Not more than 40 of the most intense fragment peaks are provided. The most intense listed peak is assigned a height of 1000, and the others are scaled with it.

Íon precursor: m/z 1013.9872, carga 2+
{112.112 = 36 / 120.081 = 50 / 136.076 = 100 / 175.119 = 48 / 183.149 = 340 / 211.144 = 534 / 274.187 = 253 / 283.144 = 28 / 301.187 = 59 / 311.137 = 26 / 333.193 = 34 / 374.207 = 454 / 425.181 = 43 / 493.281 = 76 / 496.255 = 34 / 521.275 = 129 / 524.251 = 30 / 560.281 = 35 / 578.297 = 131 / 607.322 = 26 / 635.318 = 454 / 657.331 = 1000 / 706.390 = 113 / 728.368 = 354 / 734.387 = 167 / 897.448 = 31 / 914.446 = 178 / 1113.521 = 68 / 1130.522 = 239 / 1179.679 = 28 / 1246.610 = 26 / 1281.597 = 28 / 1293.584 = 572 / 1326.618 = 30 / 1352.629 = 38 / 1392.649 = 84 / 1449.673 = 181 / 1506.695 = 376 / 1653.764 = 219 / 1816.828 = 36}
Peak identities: y1 +R (175.12); y2 +V (274.19); y6 (560.28); y7 +P (657.33); y8 +A (728.37); y9 +W (914.45); y11 +DT (1130.52); y12 +Y (1293.58); y13 +V (1392.65); y14 +G (1449.67); y15 +G (1506.70); y16 +F (1653.76); y17 +Y (1816.83); b2 +[Delta:H(2)C(2)]-AL (211.14); b3 +Y (374.21); b4 +F (521.28); b5 +G (578.30); b6 +G (635.32); b7 +V (734.39); b8 +Y (897.45); b10 +DT (1113.52); b11-H2O (1281.60); b12-H2O (1352.63); a2 (183.15); a4 (493.28); a6 (607.32); a7 (706.39); internal YF-CO (283.14); internal YF (311.14); internal YFGG (425.18); Imm-F (120.08); Imm-Y (136.08)
Peptide call: [Delta:H(2)C(2)]-ALYFGGVYDTWAPGGGDVR
Probability correct: 90%
Monoisotopic mass: 2025.9585 Da
Error: +0.7 ppm
Backbone bonds with an ion: 13 of 18
Observed mass: 2025.960 Da

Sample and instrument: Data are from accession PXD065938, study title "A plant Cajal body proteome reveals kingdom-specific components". Derived from Nicotiana benthamiana. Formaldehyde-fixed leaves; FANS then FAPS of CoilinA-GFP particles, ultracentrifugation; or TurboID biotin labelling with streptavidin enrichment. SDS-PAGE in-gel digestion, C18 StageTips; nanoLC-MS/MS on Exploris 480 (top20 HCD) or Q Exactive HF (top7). Experimental condition: material: leaf nuclear fractions and isolated Cajal bodies; extract: fluorescence-activated sorted nuclei and particles, crosslink reversed; method: label-free, Orbitrap Exploris 480, top20 HCD; pooled peak list. The protease here was trypsin. Charge deconvolution was applied to those fragments whose charge was readable.